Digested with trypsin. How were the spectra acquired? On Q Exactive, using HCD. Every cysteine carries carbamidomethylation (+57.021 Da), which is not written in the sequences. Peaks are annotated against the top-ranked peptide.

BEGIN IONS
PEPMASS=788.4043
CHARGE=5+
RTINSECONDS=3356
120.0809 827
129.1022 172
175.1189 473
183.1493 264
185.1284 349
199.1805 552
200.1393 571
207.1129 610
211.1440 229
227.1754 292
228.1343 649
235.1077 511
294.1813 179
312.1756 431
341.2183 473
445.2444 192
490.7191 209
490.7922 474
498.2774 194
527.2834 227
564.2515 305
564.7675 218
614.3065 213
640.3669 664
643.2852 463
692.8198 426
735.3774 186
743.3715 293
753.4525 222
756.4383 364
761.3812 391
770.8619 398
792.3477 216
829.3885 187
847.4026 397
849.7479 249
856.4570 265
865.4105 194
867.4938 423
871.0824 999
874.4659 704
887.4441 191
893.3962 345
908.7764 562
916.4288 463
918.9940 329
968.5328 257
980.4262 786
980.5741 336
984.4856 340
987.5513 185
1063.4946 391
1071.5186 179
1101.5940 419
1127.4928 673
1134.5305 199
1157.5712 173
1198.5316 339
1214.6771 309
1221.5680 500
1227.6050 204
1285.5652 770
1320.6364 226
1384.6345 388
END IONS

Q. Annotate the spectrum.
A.
175.1189  y1 +R
312.1756  y2 +H
498.2774  y4 +SV
792.3477  y6 +M(+15.99)M(+15.99)
893.3962  y7 +T
980.4262  y8 +S
490.7191  y8^2+
1127.4928  y9 +F
564.2515  y9^2+
1198.5316  y10 +A
1285.5652  y11 +S
643.2852  y11^2+
1384.6345  y12 +V
692.8198  y12^2+
770.8619  y14^2+ +GV
847.4026  y23^3+
871.0824  y24^3+ +A
908.7764  y25^3+ +L
984.4856  y27^3+ +NL
235.1077  b2 +FS
445.2444  b4 +PL
761.3812  b7 +TTN
874.4659  b8 +L
987.5513  b9 +I
1101.5940  b10 +N
1214.6771  b11 +L
916.4288  y8-CH4SO
1063.4946  y9-CH4SO
1134.5305  y10-CH4SO
1221.5680  y11-CH4SO
1320.6364  y12-CH4SO
743.3715  b7-H2O
856.4570  b8-H2O
918.9940  b17-H2O^2+
207.1129  a2
183.1493  internal PL-CO
185.1284  internal LA
199.1805  internal LI-CO
200.1393  internal NL-CO
211.1440  internal PL
227.1754  internal LI
228.1343  internal NL
341.2183  internal NLI
527.2834  internal PLTTN
640.3669  internal PLTTNL
120.0809  imm. F

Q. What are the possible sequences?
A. FSPLTTNLINLLAENGRLSNTQGVVSAFSTM(+15.99)M(+15.99)SVHR - 99%

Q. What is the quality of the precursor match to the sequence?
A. Error in ppm: +0.6 (calculated m/z 788.4038).

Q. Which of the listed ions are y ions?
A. y1, y2, y4, y6, y7, y8, y9, y10, y11, y12, y14, y23, y24, y25 and y27.

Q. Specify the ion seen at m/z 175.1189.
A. The peak at m/z 175.1189 belongs to y1, i.e. the last residue (R), charge 1+.

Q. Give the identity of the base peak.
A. The signal at m/z 871.0824 corresponds to y24^3+, namely the last 24 residues (AENGRLSNTQGVVSAFSTMMSVHR), charge 3+.